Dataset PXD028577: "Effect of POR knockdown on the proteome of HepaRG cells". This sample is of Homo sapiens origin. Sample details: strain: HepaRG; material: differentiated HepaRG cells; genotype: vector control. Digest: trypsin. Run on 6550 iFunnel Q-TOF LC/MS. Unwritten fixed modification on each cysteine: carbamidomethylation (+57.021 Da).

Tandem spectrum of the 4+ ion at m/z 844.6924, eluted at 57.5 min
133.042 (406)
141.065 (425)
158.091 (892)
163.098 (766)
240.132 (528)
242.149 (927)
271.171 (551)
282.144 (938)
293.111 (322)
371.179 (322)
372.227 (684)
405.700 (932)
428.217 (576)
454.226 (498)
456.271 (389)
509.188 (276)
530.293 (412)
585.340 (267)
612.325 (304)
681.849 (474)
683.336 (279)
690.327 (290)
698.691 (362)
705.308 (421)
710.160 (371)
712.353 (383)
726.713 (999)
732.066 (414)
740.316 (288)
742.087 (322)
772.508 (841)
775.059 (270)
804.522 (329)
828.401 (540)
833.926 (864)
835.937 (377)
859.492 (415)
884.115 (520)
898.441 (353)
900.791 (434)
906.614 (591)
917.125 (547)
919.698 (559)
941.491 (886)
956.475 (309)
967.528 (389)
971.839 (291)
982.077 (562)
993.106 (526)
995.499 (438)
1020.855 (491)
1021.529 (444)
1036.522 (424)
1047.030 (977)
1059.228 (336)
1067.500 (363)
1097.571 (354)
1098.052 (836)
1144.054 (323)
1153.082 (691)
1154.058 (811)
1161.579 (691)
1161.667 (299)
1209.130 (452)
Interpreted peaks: 833.93 -> y13^2; 898.44 -> y14^2; 1047.03 -> y17^2; 1097.57 -> y18^2; 1161.58 -> y19^2; 428.22 -> b4; 612.33 -> b6; 828.40 -> b8; 941.49 -> b9; 1153.08 -> y19-NH3^2; 1209.13 -> y20-H2O^2; 282.14 -> b3-NH3; 158.09 -> a2; 271.17 -> a3
ID: NALEIASEILQTPVTEYDLYSHTSIWLLR (90%)
Molecular formula: C154H239N37O48
Intensity explained: 28%
Bonds covered: 9 of 28
Neutral mass: 3374.740 Da
Order not shown by the fragments: N1-E4, I5-A6, S7-E8, P13-T15, Y17-R29